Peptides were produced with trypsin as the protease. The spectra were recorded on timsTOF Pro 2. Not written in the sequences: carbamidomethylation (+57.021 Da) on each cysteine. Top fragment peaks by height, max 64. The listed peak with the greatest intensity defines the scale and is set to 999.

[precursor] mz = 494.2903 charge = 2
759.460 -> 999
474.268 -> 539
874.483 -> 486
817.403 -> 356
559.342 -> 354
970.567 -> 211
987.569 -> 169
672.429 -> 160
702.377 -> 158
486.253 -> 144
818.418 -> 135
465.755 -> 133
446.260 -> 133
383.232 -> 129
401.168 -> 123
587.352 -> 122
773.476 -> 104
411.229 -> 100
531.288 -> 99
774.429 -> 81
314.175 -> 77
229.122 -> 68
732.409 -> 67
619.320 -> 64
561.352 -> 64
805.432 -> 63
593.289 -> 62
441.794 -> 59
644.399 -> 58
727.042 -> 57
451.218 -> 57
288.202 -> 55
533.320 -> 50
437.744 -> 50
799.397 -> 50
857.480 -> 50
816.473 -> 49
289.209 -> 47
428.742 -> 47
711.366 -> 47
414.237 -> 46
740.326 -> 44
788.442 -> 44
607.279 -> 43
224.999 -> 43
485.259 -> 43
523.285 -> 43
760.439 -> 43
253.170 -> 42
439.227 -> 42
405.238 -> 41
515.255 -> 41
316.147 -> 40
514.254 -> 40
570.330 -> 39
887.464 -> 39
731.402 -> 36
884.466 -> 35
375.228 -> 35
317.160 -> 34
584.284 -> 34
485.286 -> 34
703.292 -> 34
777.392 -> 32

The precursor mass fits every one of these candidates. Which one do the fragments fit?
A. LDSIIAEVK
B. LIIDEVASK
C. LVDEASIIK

A: LDSIIAEVK. Match counts for b and y ions: 9 for A, 2 for B and 2 for C.

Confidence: 99%
Annotated peaks: y7 759.46, y8 874.48, y5 559.34, precursor 987.57, y6 672.43, y4 446.26, b4-H2O 411.23, b2 229.12, y8^2 437.74, y8-H2O^2 428.74, b3 316.15, y3 375.23, precursor-H2O^2 485.29